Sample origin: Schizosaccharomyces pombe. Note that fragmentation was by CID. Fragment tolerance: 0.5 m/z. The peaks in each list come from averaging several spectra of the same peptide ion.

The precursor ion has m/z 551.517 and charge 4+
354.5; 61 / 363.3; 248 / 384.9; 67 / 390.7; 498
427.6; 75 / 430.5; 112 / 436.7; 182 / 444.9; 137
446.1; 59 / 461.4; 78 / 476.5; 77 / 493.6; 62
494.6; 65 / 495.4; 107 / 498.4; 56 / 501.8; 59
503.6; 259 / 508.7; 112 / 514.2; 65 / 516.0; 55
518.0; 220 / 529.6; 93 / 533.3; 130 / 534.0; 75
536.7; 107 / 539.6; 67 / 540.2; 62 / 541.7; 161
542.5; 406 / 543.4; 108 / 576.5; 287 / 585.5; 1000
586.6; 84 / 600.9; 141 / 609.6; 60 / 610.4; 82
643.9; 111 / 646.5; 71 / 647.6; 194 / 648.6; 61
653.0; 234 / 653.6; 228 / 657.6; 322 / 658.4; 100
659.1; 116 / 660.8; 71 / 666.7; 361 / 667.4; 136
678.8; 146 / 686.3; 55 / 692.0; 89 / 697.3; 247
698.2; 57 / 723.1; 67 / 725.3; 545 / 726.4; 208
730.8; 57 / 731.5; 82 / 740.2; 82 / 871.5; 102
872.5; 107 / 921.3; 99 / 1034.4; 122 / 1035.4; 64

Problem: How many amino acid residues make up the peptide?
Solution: 18 residues.

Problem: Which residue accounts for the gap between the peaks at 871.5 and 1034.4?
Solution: Measured gap 162.9 versus residue mass 163.1: a match to tyrosine (Y).

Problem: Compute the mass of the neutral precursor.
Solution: The neutral mass is 2202.039 Da, from (m/z − 1.00728) × 4.

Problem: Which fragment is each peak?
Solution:
- y4+, 514.2
- y6+, 725.3
- y7+, 872.5
- y9++, 536.7
- y10++, 585.5
- y10+++, 390.7
- b7+, 871.5
- b8+, 1034.4
- b8++, 518.0
- b12++, 740.2
- b10-H2O++, 600.9
- y7++ or b7++, 436.7
- y11++ or b11++, 666.7
- y6+ isotope, 726.4
- b8+ isotope, 1035.4

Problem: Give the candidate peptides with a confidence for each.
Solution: LDQHFTEYPSLFPNEHTK - very high

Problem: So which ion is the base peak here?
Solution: The ion at m/z 585.5 is y10++, corresponding to the last 10 residues (PSLFPNEHTK), charge 2+.

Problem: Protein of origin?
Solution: Transposon Tf2-11 polyprotein (Tf2-11, Q9UR07), residues 62 to 79 (shared; other genes: 10).

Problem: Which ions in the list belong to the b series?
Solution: b7, b8 and b12.